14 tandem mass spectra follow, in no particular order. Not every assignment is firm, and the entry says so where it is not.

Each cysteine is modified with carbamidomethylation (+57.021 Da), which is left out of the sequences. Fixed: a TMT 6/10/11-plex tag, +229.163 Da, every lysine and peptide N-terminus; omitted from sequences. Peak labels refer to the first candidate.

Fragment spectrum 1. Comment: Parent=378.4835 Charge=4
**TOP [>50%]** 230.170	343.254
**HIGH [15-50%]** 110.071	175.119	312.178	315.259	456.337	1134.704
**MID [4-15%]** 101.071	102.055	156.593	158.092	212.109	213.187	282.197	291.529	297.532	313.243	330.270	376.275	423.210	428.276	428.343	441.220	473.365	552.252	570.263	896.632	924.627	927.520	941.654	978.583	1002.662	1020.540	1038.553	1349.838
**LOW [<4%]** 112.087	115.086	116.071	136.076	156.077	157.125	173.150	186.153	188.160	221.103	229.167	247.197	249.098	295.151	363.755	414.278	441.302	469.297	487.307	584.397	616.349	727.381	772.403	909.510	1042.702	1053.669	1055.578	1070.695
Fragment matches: 101.071 (imm. Q), 102.055 (imm. E), 110.071 (imm. H), 112.087 (imm. R-NH3), 156.593 (y2 2+), 158.092 (y1-NH3), 175.119 (y1), 212.109 (y3-H2O 2+), 230.170 (cleaved tag), 295.151 (y2-NH3), 312.178 (y2), 315.259 (a1), 343.254 (b1), 423.210 (y3-H2O), 428.343 (a2), 441.220 (y3), 456.337 (b2), 469.297 (int KE-H2O), 487.307 (int KE), 552.252 (y4-H2O), 570.263 (y4), 584.397 (b3), 616.349 (int KEE), 909.510 (y5-H2O), 924.627 (b4-NH3), 927.520 (y5), 941.654 (b4), 1038.553 (y6-NH3), 1042.702 (a5), 1053.669 (b5-NH3), 1055.578 (y6), 1070.695 (b5)
Peptide: LLQKEEHR
Confidence: confident, 99%

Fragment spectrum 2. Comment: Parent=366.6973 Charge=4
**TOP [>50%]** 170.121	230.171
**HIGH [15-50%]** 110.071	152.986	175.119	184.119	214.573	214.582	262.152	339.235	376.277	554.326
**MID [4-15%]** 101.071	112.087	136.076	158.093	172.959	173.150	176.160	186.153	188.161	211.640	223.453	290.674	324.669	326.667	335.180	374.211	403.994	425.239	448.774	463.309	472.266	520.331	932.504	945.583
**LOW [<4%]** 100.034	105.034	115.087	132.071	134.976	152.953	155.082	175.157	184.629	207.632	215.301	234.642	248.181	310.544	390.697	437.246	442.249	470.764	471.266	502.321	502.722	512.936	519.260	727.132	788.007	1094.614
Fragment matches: 110.071 (imm. H), 112.087 (imm. R-NH3), 158.093 (y1-NH3), 175.119 (y1), 184.119 (b1 2+), 230.171 (cleaved tag), 234.642 (b2 2+), 262.152 (y2), 339.235 (a1), 425.239 (y5 2+), 932.504 (y6-CH4SO)
Peptide: HTM[+15.9949]DKDSR
Confidence: confident, 98%

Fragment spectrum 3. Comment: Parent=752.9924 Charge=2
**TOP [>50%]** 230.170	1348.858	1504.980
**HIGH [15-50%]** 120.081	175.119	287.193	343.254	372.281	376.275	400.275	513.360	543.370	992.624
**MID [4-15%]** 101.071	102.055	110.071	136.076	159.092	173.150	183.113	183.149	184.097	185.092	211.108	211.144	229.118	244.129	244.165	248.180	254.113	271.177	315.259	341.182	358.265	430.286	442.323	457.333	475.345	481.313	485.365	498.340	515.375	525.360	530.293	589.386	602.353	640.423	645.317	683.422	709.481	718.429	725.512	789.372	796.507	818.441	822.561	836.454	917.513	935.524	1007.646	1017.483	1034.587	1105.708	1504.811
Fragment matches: 101.071 (imm. Q), 175.119 (y1), 230.170 (cleaved tag), 271.177 (y2-NH3), 287.193 (b1), 372.281 (a2), 400.275 (b2), 481.313 (y4-NH3), 485.365 (a3), 498.340 (y4), 513.360 (b3), 683.422 (y6), 709.481 (b5), 796.507 (y7), 822.561 (b6), 992.624 (y9), 1007.646 (b8), 1105.708 (y10), 1504.980 (parent)
Peptide: GLLPVLGQPIIR
Confidence: confident, 99%

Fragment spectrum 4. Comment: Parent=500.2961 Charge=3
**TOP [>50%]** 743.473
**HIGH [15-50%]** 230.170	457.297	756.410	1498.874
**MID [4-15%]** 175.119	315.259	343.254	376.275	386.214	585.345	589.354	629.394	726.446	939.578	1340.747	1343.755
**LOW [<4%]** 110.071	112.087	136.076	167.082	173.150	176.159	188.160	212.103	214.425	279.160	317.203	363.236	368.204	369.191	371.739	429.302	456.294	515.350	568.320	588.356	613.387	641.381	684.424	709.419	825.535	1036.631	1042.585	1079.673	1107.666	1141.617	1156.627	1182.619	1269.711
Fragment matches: 112.087 (imm. R-NH3), 212.103 (int NP), 230.170 (cleaved tag), 315.259 (a1), 343.254 (b1), 368.204 (int PNR), 376.275 (y1), 386.214 (y8 3+), 429.302 (a2), 457.297 (b2), 515.350 (y2-NH3), 613.387 (a4), 629.394 (y3-NH3), 641.381 (b4), 726.446 (y4-NH3), 743.473 (y4), 756.410 (b5), 1042.585 (y7), 1156.627 (y8), 1498.874 (parent)
Peptide: LNPSDPNRK
Confidence: confident, 99%

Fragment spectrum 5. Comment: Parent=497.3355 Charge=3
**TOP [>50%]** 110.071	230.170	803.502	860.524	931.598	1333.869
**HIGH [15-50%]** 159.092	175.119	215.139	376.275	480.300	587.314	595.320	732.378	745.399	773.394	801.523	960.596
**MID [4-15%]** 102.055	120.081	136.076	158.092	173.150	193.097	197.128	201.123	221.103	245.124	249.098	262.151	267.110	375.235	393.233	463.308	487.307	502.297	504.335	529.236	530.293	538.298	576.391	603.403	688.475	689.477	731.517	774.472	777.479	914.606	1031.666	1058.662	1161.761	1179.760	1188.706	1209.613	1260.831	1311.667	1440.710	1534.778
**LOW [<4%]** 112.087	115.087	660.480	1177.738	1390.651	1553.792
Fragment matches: 230.170 (cleaved tag), 376.275 (y1), 463.308 (y2), 576.391 (y3), 689.477 (y4), 801.523 (b3), 914.606 (b4), 1161.761 (y6)
Peptide: VKDILSK
Confidence: probable, 90%

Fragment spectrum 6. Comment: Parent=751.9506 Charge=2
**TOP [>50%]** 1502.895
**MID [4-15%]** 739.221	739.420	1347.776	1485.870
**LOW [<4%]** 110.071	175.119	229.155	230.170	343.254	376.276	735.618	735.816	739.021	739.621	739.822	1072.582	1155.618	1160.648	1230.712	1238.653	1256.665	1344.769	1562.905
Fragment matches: 230.170 (cleaved tag), 343.254 (b1), 376.276 (y1), 739.420 (b5-H2O), 1160.648 (y8), 1502.895 (parent)
Peptide: LSNVNLQEK
Confidence: likely, 65%
Not ruled out: another sequence or form (unlikely, 35%)

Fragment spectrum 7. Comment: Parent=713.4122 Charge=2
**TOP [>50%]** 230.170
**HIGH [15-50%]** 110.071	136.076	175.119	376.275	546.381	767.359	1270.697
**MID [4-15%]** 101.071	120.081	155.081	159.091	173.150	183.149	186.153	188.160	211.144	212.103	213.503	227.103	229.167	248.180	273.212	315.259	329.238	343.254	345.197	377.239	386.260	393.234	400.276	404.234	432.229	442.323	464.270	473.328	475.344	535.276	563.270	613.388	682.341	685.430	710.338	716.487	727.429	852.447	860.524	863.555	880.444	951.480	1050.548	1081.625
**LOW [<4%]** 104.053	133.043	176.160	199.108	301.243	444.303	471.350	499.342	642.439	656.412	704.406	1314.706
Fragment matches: 104.053 (imm. M), 120.081 (imm. F), 230.170 (cleaved tag), 345.197 (b1), 376.275 (y1), 404.234 (a2), 432.229 (b2), 475.344 (y2), 535.276 (a3), 546.381 (y3), 563.270 (b3), 642.439 (y4-NH3), 682.341 (a4), 704.406 (parent-H2O 2+), 710.338 (b4), 716.487 (y5), 767.359 (b5), 852.447 (a6), 863.555 (y6), 880.444 (b6), 951.480 (b7), 1050.548 (b8), 1081.625 (y8)
Peptide: DSMFGIAVK
Confidence: confident, 99%

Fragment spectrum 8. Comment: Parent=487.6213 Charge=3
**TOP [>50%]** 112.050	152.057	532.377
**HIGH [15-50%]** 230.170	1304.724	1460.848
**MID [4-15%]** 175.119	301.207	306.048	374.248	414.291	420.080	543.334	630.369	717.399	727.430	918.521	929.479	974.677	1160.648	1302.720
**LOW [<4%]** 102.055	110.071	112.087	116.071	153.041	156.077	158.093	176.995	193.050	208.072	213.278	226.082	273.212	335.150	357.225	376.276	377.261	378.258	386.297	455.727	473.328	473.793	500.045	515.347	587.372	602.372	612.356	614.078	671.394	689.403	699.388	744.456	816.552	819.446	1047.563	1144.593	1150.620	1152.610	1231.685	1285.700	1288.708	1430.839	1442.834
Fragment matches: 102.055 (imm. E), 112.087 (imm. R-NH3), 158.093 (y1-NH3), 175.119 (y1), 230.170 (cleaved tag), 273.212 (a1), 301.207 (b1), 386.297 (a2), 414.291 (b2), 532.377 (y2), 543.334 (b3), 602.372 (a4), 612.356 (b4-H2O), 630.369 (b4), 689.403 (a5), 699.388 (b5-H2O), 717.399 (b5), 727.430 (y4-NH3), 744.456 (y4), 918.521 (y6), 929.479 (b7), 1047.563 (y7), 1160.648 (y8), 1460.848 (parent)
Peptide: AIESSPDKR
Confidence: confident, 99%

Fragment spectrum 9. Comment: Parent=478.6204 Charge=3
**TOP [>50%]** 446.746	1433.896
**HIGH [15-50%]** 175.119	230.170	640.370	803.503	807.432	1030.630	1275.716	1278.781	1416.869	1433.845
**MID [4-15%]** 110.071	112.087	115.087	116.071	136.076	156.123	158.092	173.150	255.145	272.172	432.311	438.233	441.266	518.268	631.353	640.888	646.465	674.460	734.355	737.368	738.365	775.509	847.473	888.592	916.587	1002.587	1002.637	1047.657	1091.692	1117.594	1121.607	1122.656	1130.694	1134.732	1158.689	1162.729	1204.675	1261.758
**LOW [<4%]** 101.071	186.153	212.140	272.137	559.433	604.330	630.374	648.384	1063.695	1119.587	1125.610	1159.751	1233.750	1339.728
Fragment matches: 101.071 (imm. Q), 112.087 (imm. R-NH3), 158.092 (y1-NH3), 175.119 (y1), 230.170 (cleaved tag), 518.268 (y4), 630.374 (b7 2+), 631.353 (y5), 646.465 (a2), 674.460 (b2), 775.509 (a3), 803.503 (b3), 888.592 (a4), 916.587 (b4), 1002.637 (a5), 1030.630 (b5), 1130.694 (a6), 1158.689 (b6), 1433.845 (parent)
Peptide: SKEINQTR
Confidence: confident, 99%

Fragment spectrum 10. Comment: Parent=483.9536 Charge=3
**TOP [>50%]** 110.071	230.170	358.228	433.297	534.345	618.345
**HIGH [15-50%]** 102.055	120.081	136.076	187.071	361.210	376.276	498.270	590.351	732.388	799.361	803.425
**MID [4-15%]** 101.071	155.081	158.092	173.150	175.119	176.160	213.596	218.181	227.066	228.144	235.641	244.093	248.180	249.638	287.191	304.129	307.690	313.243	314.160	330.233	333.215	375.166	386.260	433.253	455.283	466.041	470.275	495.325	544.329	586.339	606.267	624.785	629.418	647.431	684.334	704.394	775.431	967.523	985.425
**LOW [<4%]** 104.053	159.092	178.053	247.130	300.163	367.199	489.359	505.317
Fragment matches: 136.076 (imm. Y), 230.170 (cleaved tag), 287.191 (b1), 330.233 (a2), 358.228 (b2), 375.166 (int PYN), 376.276 (y1), 433.297 (y2), 455.283 (b3), 534.345 (y3), 590.351 (a4), 618.345 (b4), 629.418 (y4-H2O), 647.431 (y4), 704.394 (a5), 732.388 (b5), 775.431 (a6), 803.425 (b6)
Peptide: GAPYNALTGK
Confidence: confident, 99%

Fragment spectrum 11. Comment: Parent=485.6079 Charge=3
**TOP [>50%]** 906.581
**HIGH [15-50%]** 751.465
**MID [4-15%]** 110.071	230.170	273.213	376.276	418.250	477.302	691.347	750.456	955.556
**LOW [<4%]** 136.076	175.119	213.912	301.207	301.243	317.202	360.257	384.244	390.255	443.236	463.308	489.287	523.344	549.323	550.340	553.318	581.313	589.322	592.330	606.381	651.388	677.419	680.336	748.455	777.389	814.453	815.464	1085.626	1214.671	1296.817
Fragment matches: 230.170 (cleaved tag), 317.202 (b1), 376.276 (y1), 390.255 (a2), 418.250 (b2), 463.308 (y2), 489.287 (b3), 550.340 (y3), 651.388 (y4), 691.347 (b5)
Peptide: STASDLTSSK
Confidence: probable, 90%

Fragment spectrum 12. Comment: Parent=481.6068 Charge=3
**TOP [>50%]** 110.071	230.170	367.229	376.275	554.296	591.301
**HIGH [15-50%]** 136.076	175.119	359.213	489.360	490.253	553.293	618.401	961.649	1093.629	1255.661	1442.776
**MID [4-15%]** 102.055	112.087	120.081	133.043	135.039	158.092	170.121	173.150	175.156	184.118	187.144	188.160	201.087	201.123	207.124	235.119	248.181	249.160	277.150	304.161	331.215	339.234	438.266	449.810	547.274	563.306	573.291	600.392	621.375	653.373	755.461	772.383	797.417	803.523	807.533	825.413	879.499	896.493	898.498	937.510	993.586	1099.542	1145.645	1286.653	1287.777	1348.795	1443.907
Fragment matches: 102.055 (imm. E), 110.071 (imm. H), 230.170 (cleaved tag), 331.215 (a1), 359.213 (b1), 376.275 (y1), 489.360 (y2), 490.253 (b2), 563.306 (a3), 573.291 (b3-H2O), 591.301 (b3), 600.392 (y3-H2O), 618.401 (y3), 755.461 (y4), 797.417 (a5), 825.413 (b5)
Peptide: EMTPHEIK
Confidence: confident, 99%

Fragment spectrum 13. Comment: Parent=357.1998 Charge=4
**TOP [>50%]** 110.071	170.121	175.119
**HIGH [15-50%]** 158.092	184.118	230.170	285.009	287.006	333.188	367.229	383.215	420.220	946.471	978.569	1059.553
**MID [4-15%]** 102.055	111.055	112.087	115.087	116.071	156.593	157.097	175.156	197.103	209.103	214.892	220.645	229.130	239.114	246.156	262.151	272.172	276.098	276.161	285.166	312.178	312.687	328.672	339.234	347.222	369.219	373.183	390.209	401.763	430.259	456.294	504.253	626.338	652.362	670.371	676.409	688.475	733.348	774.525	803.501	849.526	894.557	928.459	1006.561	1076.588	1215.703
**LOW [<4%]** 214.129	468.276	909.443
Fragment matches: 102.055 (imm. E), 110.071 (imm. H), 112.087 (imm. R-NH3), 158.092 (y1-NH3), 175.119 (y1), 184.118 (b1 2+), 214.129 (int GR), 229.130 (y2-NH3), 230.170 (cleaved tag), 246.156 (y2), 333.188 (y3), 339.234 (a1), 347.222 (b4 2+), 367.229 (b1), 420.220 (y4), 430.259 (b6-H2O 2+), 626.338 (b10 2+), 676.409 (b4-NH3), 733.348 (y7), 928.459 (y9-H2O), 946.471 (y9), 978.569 (a7), 1006.561 (b7), 1059.553 (y10)
Peptide: HLGRPSESSAR
Confidence: confident, 99%

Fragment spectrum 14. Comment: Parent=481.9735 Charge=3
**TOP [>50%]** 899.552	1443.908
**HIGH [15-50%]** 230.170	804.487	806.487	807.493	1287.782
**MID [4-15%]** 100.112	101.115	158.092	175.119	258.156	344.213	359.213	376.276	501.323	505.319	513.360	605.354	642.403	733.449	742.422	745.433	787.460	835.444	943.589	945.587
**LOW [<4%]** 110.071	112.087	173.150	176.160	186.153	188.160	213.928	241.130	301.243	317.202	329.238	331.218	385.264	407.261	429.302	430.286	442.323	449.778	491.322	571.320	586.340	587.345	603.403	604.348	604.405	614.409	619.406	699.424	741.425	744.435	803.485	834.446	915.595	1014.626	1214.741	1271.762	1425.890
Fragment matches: 112.087 (imm. R-NH3), 158.092 (y1-NH3), 175.119 (y1), 230.170 (cleaved tag), 317.202 (b1), 430.286 (b2), 501.323 (b3), 699.424 (b5), 943.589 (y7), 1014.626 (y8), 1443.908 (parent)
Peptide: SLAPTAAAKR
Confidence: probable, 90%

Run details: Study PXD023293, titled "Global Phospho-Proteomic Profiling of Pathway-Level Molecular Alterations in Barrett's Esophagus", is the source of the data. The sample material stems from Homo sapiens. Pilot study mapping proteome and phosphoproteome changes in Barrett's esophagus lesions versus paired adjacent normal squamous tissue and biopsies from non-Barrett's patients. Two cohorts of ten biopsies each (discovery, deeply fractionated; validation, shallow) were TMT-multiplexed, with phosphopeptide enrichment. The peptides result from digestion with trypsin. Run on Q Exactive HF-X. Fragment m/z values are singly charged equivalents where a charge could be assigned, and as recorded otherwise.